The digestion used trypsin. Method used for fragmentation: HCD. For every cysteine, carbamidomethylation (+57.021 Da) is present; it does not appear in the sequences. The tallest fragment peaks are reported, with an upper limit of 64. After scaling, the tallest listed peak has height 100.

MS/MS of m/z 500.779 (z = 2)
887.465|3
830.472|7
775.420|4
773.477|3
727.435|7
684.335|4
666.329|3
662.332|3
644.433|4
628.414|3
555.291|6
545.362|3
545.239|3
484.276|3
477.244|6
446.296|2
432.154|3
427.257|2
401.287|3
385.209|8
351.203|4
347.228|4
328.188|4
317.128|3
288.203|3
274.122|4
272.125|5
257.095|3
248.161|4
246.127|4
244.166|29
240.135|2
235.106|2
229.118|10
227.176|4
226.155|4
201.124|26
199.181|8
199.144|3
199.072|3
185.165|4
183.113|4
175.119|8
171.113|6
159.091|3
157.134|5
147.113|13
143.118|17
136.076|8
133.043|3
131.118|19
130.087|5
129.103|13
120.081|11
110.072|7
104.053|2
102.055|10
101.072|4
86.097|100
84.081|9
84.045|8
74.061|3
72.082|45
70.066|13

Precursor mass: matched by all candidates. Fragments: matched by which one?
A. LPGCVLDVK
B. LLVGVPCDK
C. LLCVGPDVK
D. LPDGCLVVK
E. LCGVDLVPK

LCGVDLVPK (E). Matched fragment ions of the b and y series: 2 for A, 3 for B, 3 for C, 2 for D and 6 for E.

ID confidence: high, 99%
Annotation:
147.11,y1
244.17,y2
727.44,y7
887.47,y8
274.12,b2
545.24,b5
129.10,y1-H2O
130.09,y1-NH3
226.16,y2-H2O
246.13,a2
272.13,int GVD
317.13,int CGV
328.19,int VDL
385.21,int GVDL
427.26,int VDLV
432.15,int CGVD
70.07,P immonium
72.08,V immonium
84.08,K-NH3 immonium
86.10,L/I immonium
133.04,C(cam) immonium
Apparently also in the isolation window: DLEVVVVTK [z=2] - b2 229.12, y2 248.16, y3 347.23, y4 446.30, y5 545.36, y6 644.43, y7 773.48